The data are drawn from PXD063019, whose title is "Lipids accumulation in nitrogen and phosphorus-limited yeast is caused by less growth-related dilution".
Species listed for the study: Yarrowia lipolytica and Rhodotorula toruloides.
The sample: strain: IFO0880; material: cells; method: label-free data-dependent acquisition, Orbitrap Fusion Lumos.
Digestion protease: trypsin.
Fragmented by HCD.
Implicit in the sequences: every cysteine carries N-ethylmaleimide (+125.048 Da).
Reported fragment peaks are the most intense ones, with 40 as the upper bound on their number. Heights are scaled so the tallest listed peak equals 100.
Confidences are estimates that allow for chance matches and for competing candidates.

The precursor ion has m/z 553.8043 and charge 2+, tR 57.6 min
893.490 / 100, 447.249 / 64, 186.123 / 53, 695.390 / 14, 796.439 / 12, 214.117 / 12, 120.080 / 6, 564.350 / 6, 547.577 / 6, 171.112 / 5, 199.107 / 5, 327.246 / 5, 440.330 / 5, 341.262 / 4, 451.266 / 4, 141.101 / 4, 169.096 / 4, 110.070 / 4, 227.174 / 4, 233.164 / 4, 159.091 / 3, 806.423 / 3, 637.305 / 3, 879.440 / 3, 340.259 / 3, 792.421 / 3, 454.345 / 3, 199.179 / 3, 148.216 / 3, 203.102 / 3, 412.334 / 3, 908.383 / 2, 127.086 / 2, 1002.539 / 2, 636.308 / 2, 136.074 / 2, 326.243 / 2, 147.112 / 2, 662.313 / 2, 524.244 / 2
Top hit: NVPTMIIYR (0.65); alternatively NVPTMLIYR (0.35)
Fragment annotation (first sequence): 451.266 -> y3+ +IYR, 564.350 -> y4+ +I, 695.390 -> y5+ +M, 796.439 -> y6+ +T, 893.490 -> y7+ +P, 447.249 -> y7++, 214.117 -> b2+ +NV, 186.123 -> a2+, 171.112 -> internal-PT-CO, 199.107 -> internal-PT, 199.179 -> internal-II-CO, 227.174 -> internal-II, 136.074 -> imm Y